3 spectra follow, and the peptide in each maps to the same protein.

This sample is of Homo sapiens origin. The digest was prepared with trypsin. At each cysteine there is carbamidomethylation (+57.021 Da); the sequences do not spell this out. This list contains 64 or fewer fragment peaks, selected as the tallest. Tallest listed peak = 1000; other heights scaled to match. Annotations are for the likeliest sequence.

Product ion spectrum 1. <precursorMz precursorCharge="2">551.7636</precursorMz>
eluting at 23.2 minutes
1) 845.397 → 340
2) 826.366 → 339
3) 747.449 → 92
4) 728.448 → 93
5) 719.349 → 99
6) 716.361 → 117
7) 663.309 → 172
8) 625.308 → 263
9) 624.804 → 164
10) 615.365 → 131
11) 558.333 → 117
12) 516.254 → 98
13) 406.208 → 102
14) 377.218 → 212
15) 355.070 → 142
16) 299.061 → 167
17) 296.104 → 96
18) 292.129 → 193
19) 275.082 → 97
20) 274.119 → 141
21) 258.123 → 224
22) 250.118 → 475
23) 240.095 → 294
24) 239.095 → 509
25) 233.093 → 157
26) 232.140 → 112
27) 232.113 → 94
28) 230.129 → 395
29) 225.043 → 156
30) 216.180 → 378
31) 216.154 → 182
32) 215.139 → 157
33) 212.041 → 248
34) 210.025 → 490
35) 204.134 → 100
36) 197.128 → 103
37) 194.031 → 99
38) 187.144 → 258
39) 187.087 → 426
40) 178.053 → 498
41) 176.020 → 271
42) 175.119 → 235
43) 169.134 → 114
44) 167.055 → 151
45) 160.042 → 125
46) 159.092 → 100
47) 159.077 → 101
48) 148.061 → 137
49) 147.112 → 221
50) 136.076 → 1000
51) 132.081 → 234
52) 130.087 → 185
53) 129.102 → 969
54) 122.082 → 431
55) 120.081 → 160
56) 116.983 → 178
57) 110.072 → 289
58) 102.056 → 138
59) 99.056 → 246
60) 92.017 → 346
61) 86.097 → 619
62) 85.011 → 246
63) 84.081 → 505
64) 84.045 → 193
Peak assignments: 147.112 -> y1+ | 716.361 -> y5+ | 845.397 -> y6+ | 258.123 -> b2+ | 129.102 -> y1-H2O+ | 130.087 -> y1-NH3+ | 230.129 -> a2+ | 84.045 -> imm. E-H2O | 84.081 -> imm. K-NH3 | 102.056 -> imm. E | 136.076 -> imm. Y | 159.092 -> imm. W
Match: AWEDYYKK [0.98]

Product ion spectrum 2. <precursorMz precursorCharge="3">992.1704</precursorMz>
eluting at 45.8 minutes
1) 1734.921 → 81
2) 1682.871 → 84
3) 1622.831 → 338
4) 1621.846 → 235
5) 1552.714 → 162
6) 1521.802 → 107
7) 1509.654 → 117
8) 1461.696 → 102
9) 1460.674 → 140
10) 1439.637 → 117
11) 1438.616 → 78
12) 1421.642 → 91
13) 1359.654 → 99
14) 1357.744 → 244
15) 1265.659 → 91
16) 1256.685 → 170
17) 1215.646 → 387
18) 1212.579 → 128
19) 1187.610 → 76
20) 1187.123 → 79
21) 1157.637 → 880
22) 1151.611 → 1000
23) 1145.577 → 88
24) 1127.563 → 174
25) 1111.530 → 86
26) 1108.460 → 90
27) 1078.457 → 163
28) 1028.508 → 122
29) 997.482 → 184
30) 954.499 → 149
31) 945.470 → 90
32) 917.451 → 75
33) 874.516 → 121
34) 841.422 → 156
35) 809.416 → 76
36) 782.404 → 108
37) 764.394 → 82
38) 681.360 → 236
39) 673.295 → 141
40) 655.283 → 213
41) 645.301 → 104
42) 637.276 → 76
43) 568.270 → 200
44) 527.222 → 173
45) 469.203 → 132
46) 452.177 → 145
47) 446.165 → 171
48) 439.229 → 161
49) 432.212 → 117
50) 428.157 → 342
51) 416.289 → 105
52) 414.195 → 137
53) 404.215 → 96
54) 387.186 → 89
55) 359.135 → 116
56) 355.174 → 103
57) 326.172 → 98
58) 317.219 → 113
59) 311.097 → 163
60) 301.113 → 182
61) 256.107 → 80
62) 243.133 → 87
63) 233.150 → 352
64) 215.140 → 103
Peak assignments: 317.219 -> y3+ | 416.289 -> y4+ | 874.516 -> y8+ | 1157.637 -> y11+ | 1256.685 -> y12+ | 1357.744 -> y13+ | 1621.846 -> y15+ | 1734.921 -> y16+ | 1151.611 -> y22++ | 1187.123 -> y23++ | 1215.646 -> y24++ | 359.135 -> b3+ | 446.165 -> b4+ | 673.295 -> b7+ | 1111.530 -> b12+ | 428.157 -> b4-H2O+ | 527.222 -> b5-H2O+ | 655.283 -> b7-H2O+ | 645.301 -> a7+ | 215.140 -> internal-IT | 243.133 -> internal-EI | 414.195 -> internal-GVQE | 439.229 -> internal-PGGVQ | 568.270 -> internal-PGGVQE
Match: GDWSVGAPGGVQEITYTVPADKCGLVIGK [0.99]

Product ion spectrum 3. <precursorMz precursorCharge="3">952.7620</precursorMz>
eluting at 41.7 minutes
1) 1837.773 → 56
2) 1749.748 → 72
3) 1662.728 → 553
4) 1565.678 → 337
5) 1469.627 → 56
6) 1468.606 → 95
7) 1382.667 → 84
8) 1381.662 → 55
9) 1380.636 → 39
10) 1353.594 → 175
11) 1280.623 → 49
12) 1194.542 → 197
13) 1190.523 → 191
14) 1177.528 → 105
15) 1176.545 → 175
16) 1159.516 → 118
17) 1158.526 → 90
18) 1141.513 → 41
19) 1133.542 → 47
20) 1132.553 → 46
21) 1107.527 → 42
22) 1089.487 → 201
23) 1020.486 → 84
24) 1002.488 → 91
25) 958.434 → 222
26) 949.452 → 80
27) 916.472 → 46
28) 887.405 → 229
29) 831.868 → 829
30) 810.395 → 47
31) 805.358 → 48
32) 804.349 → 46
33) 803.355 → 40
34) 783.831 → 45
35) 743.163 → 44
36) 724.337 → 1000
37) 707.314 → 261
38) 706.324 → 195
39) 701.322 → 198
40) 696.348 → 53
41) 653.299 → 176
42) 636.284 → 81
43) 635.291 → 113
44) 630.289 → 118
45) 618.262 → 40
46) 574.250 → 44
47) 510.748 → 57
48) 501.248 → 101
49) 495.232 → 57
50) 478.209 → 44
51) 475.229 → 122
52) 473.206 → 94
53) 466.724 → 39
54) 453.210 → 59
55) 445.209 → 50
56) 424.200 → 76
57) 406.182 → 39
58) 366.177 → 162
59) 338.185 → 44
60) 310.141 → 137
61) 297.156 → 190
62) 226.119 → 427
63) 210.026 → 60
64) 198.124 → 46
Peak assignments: 338.185 -> y2+ | 501.248 -> y3+ | 630.289 -> y4+ | 701.322 -> y5+ | 887.405 -> y6+ | 958.434 -> y7+ | 1089.487 -> y8+ | 1190.523 -> y9+ | 1353.594 -> y10+ | 1468.606 -> y11+ | 1565.678 -> y12+ | 1662.728 -> y13+ | 831.868 -> y13++ | 1749.748 -> y14+ | 424.200 -> b4+ | 495.232 -> b5+ | 653.299 -> b7+ | 724.337 -> b8+ | 949.452 -> b10+ | 475.229 -> b10++ | 1020.486 -> b11+ | 510.748 -> b11++ | 1107.527 -> b12+ | 1194.542 -> b13+ | 406.182 -> b4-H2O+ | 478.209 -> b5-NH3+ | 635.291 -> b7-H2O+ | 636.284 -> b7-NH3+ | 706.324 -> b8-H2O+ | 707.314 -> b8-NH3+ | 1002.488 -> b11-H2O+ | 1176.545 -> b13-H2O+ | 1177.528 -> b13-NH3+ | 696.348 -> a8+ | 198.124 -> internal-PQ-CO | 226.119 -> internal-PQ | 297.156 -> internal-APQ | 310.141 -> internal-PPD | 473.206 -> internal-PPDY | 574.250 -> internal-PPDYT
Match: QSHAASAAPQASSPPDYTMAWAEYYR [0.99]

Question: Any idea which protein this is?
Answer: Far upstream element-binding protein 3 (FUBP3, Q96I24).

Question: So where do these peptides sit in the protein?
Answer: GDWSVGAPGGVQEITYTVPADKCGLVIGK (344-372), AWEDYYKK (519-526), QSHAASAAPQASSPPDYTMAWAEYYR (527-552).

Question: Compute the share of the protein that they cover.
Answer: 63 of 572 residues, which is 11%.